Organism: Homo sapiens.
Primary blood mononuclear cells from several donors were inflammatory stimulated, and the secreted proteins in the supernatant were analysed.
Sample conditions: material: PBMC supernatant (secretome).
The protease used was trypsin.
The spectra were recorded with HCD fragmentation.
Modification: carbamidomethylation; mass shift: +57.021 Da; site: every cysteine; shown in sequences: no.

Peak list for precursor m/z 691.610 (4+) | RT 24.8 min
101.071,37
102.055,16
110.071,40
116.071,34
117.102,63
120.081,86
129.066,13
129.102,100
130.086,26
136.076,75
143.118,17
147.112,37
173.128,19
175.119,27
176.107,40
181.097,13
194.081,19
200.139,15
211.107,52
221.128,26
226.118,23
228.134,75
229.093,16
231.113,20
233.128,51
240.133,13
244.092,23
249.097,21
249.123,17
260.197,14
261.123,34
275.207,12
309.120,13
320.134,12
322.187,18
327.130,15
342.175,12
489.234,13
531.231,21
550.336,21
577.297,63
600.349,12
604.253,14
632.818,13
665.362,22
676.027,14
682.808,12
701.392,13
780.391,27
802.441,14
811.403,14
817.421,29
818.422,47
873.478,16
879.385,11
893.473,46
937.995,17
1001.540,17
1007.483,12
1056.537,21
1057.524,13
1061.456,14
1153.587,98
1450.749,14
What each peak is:
- 175.12: y1 +R
- 600.35: y6
- 701.39: y7 +T
- 802.44: y8 +T
- 873.48: y9 +A
- 1001.54: y10 +Q
- 1450.75: y14
- 938.00: y18 2+
- 249.12: b2 +FT
- 228.13: y4-NH3 2+
- 231.11: b2-H2O
- 221.13: a2
- 342.18: int NNL
- 101.07: Q immonium
- 102.06: E immonium
- 110.07: H immonium
- 120.08: F immonium
Interpretation: FTVNNLAEPQKAPSHQQATTAGSPLR - high
PTMs: none | Molecular formula: C119H191N37O39 | Calculated mass: 2762.4100 Da | Intensity explained: 26% | Backbone bonds with an ion: 9 of 25 | Residues the ladder does not order: F1-T2, V3-E8, P9-A12, P13-Q16, A21-L25